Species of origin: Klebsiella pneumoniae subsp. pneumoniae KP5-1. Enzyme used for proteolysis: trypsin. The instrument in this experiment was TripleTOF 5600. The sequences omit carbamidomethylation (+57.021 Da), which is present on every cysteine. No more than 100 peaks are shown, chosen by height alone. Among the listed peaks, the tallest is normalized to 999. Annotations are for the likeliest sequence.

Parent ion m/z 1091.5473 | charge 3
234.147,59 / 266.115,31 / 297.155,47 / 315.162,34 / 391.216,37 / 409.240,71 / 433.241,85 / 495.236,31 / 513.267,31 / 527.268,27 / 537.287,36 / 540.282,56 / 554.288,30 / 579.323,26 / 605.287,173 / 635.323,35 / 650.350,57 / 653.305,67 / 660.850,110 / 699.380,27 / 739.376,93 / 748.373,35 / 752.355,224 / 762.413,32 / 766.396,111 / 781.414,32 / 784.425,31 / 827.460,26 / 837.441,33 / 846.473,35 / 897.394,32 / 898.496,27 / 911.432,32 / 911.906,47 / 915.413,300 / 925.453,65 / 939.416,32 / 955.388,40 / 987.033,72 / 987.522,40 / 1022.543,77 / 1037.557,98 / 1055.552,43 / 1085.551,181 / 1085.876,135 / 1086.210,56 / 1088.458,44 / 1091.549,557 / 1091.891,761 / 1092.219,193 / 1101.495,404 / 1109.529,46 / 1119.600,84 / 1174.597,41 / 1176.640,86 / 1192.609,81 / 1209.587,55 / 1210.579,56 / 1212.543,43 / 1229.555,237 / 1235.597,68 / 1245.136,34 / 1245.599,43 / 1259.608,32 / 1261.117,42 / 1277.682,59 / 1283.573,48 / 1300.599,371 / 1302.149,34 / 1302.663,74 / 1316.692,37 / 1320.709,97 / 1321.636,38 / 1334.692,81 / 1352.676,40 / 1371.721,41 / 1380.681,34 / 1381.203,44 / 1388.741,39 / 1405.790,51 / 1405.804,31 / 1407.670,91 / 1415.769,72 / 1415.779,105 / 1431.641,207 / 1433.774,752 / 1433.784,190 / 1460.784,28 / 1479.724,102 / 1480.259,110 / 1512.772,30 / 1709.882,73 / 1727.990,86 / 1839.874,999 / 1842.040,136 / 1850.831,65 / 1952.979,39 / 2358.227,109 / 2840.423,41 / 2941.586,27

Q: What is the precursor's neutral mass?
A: 3271.620 Da [(m/z − 1.00728) × 3].

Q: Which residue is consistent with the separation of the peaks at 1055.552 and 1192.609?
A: The gap is 137.057, which matches histidine (H), residue mass 137.059.

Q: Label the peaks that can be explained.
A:
234.147: y2 +SK
433.241: y4 +AQ
605.287: y6 +GD
752.355: y7 +F
915.413: y8 +Y
1101.495: y9 +W
1229.555: y10 +Q
1300.599: y11 +A
1431.641: y12 +M
1839.874: y16
1952.979: y17 +L
1109.529: y19 2+ +HQ
1209.587: y21 2+ +TV
1245.136: y22 2+ +A
1380.681: y25 2+ +GTI
1479.724: y27 2+ +PT
315.162: b4
513.267: b6 +PT
784.425: b9 +GTI
1055.552: b12 +ATV
1192.609: b13 +H
1320.709: b14 +Q
660.850: b14 2+
1433.774: b15 +L
1842.040: b19
987.033: b20 2+ +M
1022.543: b21 2+ +A
2358.227: b23 +QW
1261.117: b24 2+ +Y
1334.692: b25 2+ +F
2840.423: b27 +GD
266.115: y5-NH3 2+
897.394: y8-H2O
1212.543: y10-NH3
1283.573: y11-NH3
911.432: y16-H2O 2+
911.906: y16-NH3 2+
1371.721: y25-H2O 2+
297.155: b4-H2O
653.305: b8-H2O
766.396: b9-H2O
837.441: b10-H2O
1037.557: b12-H2O
1174.597: b13-H2O
1302.663: b14-H2O
1415.769: b15-H2O
1512.772: b16-H2O
1405.790: a15
1085.551: parent-H2O 3+
1091.549: parent 3+
409.240: internal LPPT
540.282: internal PPTLM
987.522: b20 2+ M+1
1085.876: parent-H2O 3+ M+1
1086.210: parent-H2O 3+ M+2
1091.891: parent 3+ M+1
1092.219: parent 3+ M+2
1381.203: y25 2+ M+1

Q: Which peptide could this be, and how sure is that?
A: VGTGPTGTIATVHQLPPTLMAQWYFGDAQSK
Confidence: firm

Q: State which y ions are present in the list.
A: y2, y4, y6, y7, y8, y9, y10, y11, y12, y16, y17, y19, y21, y22, y25 and y27.

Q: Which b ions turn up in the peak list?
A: b4, b6, b9, b12, b13, b14, b15, b19, b20, b21, b23, b24, b25 and b27.

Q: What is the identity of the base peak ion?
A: The annotation at m/z 1839.874 is y16, which stands for the last 16 residues (PPTLMAQWYFGDAQSK), charge 1+.